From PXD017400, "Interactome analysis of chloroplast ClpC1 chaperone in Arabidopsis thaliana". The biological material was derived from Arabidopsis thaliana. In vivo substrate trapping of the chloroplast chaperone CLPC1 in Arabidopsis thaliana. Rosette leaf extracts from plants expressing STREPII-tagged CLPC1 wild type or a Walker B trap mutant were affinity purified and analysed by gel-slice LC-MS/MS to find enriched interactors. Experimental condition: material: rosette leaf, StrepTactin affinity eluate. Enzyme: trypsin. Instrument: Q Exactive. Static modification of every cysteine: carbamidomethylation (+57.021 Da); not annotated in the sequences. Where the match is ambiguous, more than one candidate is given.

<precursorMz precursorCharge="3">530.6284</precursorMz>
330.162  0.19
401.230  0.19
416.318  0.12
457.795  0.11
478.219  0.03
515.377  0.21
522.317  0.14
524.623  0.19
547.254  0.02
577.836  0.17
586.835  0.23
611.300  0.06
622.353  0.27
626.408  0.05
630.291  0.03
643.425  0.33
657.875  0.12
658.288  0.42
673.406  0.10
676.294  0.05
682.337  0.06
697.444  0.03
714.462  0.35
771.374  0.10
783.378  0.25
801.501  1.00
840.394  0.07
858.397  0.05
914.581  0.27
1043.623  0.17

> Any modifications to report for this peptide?
Negative.

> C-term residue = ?
Lysine [K].

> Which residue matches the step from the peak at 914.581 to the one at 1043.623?
Difference 129.042, in line with glutamate (E) (residue mass 129.043).

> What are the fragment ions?
y5	643.425
y6	714.462
y7	801.501
y8	914.581
y8(2+)	457.795
y9	1043.623
y9(2+)	522.317
y10(2+)	586.835
y11(2+)	622.353
y12(2+)	657.875
b5	547.254
b6	676.294
y5-17	626.408
y6-17	697.444
y10-18(2+)	577.836
b6-18	658.288
b7-18	771.374
b8-18	858.397
parent-18(3+)	524.623

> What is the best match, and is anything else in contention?
QFAAEEISAQVLRK, 0.99